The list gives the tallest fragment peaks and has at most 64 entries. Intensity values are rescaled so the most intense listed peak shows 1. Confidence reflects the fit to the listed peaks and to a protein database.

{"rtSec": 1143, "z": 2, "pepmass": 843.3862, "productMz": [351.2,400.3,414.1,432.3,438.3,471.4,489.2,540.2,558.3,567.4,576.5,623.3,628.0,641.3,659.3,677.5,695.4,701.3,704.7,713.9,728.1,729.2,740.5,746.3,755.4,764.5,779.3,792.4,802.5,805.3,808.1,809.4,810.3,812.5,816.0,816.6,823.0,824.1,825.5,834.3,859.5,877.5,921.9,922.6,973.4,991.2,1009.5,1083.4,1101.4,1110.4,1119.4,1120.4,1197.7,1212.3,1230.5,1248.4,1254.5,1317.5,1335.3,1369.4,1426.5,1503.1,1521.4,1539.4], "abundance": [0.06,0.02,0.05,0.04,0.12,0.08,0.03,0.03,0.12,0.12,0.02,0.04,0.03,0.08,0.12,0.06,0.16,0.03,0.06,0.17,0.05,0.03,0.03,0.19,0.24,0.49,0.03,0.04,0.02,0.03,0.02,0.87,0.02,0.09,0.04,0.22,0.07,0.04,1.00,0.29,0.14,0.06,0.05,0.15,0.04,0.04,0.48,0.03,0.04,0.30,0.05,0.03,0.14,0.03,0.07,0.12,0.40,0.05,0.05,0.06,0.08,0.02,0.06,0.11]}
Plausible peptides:
1. SATGDGSTSINQESGFK	firm, 99%
Modified residues: none; Calculated mass: 1684.7540 Da; Intensity explained: 69%; Protein match: DUF348 domain-containing protein (ACWI_17290, A0A1F2PII4); Protein positions: 254-270; Species: Acetobacterium wieringae; Observed mass: 1684.758 Da
Fragment ions: 351.2 [y3+], 414.1 [b5-H2O+], 432.3 [b5+], 438.3 [y4+], 471.4 [b6-H2O+], 489.2 [b6+], 558.3 [b7-H2O+], 567.4 [y5+], 628.0 [y12++], 659.3 [b8-H2O+], 695.4 [y6+], 713.9 [y14++], 746.3 [b9-H2O+], 755.4 [y15-H2O++], 764.5 [b9+ or y15++], 792.4 [y7-NH3+], 809.4 [y7+], 810.3 [y7+ isotope], 834.3 [precursor-H2O++], 859.5 [b10-H2O+], 877.5 [b10+], 922.6 [y8+], 973.4 [b11-H2O+], 1009.5 [y9+], 1101.4 [b12-H2O+], 1110.4 [y10+], 1119.4 [b12+], 1120.4 [b12+ isotope], 1197.7 [y11+], 1230.5 [b13-H2O+], 1248.4 [b13+], 1254.5 [y12+], 1317.5 [b14-H2O+], 1539.4 [b16+]

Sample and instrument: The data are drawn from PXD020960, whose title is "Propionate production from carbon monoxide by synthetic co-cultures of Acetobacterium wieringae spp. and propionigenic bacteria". Organisms in this study: Acetobacterium wieringae and Anaerotignum neopropionicum DSM 3847. The sample: strain: Acetobacterium wieringae strain JM + Anaerotignum neopropionicum DSM 3847; material: cell pellet; treatment: carbon monoxide with 20 mM acetate; medium: basal medium with 1 mM formate, 0.1 g/L yeast extract, 20 mM acetate, CO/N2/CO2 (50:30:20) headspace; time: day 15; extract: SDS lysate, in-gel trypsin digest; fraction: gel slice 3. Protein cleavage by trypsin. Spectra were recorded on LTQ Orbitrap using CID fragmentation. Fragment masses are of low resolution, good to about 0.5 m/z.